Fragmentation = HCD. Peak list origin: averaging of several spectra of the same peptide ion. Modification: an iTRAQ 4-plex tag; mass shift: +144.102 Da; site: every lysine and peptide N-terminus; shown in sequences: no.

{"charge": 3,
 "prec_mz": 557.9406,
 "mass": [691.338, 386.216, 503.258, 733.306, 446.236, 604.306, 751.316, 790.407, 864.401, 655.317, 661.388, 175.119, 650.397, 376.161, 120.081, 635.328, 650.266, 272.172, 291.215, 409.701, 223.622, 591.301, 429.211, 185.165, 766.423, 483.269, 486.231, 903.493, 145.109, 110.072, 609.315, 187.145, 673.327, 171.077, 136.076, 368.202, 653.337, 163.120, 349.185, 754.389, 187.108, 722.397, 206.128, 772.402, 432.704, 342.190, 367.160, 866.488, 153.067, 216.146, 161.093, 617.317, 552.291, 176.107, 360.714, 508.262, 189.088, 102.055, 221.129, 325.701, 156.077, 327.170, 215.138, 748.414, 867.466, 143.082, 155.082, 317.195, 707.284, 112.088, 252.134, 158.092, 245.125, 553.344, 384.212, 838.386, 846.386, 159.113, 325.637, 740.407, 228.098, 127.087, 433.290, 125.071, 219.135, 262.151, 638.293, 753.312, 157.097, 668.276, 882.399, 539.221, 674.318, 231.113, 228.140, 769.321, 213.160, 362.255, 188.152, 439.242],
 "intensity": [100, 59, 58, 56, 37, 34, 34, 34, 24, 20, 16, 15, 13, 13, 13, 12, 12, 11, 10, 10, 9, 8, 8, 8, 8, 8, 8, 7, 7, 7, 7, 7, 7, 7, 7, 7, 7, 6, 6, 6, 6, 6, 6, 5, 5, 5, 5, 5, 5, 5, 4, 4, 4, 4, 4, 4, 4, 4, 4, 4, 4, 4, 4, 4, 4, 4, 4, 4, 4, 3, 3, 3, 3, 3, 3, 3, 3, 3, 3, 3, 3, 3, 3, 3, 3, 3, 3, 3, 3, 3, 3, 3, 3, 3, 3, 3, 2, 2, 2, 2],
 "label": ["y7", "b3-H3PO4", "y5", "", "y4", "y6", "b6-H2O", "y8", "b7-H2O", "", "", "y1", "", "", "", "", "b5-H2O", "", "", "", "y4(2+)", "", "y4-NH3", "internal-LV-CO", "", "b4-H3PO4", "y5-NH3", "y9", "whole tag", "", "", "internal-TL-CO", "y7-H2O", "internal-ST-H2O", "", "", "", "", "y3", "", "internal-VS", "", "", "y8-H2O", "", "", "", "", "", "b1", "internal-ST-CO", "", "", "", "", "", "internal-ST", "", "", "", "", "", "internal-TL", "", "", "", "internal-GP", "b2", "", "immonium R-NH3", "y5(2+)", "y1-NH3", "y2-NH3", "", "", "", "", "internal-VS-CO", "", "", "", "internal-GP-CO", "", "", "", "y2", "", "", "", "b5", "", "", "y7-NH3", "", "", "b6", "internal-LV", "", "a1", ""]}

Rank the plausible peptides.
ATS[+79.9663]PSTLVSTGPSSR
Chance of being right: 0.98